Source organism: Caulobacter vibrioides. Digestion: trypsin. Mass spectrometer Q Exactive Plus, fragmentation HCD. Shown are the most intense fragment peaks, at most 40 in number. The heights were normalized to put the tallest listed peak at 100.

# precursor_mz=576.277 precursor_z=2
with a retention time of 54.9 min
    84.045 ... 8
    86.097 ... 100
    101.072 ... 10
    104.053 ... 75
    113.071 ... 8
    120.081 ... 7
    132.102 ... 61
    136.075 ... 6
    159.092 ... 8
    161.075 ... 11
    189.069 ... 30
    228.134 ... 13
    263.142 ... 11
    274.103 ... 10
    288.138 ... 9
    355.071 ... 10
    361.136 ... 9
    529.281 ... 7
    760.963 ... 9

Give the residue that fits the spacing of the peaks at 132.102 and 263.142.
The gap is 131.040, which matches methionine (M), residue mass 131.040.

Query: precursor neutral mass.
1150.539 Da, where the mass equals 2 times (m/z − 1.00728).

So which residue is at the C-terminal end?
That is leucine or isoleucine (L/I).

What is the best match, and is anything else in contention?
GMVQLSTGDML (confident, 99%)

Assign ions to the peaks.
- imm L/I, 86.097
- imm M, 104.053
- y1, 132.102
- b2, 189.069
- int(VQ), 228.134
- y2, 263.142
- a2, 161.075
- int(TGD), 274.103
- imm Q, 101.072
- b3, 288.138
- int(STGD), 361.136
- imm Q-NH3, 84.045
- b5, 529.281

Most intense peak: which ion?
The peak at m/z 86.097 belongs to imm L/I, i.e. the immonium ion of leucine or isoleucine.

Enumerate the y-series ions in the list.
y1 and y2.